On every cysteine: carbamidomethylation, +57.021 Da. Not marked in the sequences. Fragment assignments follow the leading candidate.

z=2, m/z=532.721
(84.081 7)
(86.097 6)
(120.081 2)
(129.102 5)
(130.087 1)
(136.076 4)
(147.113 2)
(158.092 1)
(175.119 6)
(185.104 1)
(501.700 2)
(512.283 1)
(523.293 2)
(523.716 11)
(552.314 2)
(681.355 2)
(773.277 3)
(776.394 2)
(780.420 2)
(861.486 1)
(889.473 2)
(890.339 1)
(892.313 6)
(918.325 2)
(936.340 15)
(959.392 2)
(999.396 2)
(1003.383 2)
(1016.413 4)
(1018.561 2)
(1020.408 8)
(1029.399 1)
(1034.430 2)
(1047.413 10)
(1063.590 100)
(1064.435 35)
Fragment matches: nothing assigned
Best hit: unassigned
Measured neutral mass: 1063.427 Da

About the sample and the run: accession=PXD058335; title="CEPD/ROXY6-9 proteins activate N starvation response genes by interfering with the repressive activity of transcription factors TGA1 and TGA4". Source species: Arabidopsis thaliana. Sample conditions: strain: Col-0; material: root; treatment: biotin 150 µM, 1 h; extract: streptavidin pull-down of biotinylated proteins. Cleaved with trypsin. Mass spectrometer used: Q Exactive HF. Note that fragments of known charge are reported as if singly charged.